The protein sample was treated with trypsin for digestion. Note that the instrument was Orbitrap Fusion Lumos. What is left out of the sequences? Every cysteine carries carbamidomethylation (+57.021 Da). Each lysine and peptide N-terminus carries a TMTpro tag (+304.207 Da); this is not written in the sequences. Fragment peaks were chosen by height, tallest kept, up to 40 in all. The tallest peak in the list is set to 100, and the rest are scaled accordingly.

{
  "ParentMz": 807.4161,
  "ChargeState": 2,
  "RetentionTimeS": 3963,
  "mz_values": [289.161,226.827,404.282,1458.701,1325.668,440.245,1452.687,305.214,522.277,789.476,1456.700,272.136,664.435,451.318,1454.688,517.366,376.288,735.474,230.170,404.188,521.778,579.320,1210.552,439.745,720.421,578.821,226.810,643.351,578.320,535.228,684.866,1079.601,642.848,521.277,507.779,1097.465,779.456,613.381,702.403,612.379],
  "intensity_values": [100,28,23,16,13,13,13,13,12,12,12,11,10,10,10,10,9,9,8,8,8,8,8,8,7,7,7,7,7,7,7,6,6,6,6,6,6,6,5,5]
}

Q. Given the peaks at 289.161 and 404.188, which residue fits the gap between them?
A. The distance between the peaks is 115.027, which fits the residue mass of asparagine (N) with deamidation, 115.027.

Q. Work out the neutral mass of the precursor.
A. 1612.818 Da, which is the difference m/z − 1.00728 multiplied by 2.

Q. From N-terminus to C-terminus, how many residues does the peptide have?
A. Its length is 11 residues.

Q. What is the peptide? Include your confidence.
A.
* VLFAQSEMN(+0.98)NR (confidence 99%)

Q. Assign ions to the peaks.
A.
m/z 289.161: y2
m/z 404.282: b1
m/z 1325.668: b9
m/z 305.214: tag ion
m/z 272.136: y2-NH3
m/z 664.435: b3
m/z 517.366: b2
m/z 376.288: a1
m/z 735.474: b4
m/z 404.188: y3
m/z 1210.552: y10
m/z 535.228: y4
m/z 1079.601: b7
m/z 1097.465: y9

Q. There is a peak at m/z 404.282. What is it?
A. The ion observed at m/z 404.282 is b1. It represents the first residue (V), charge 1+.

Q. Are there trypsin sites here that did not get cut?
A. None were missed.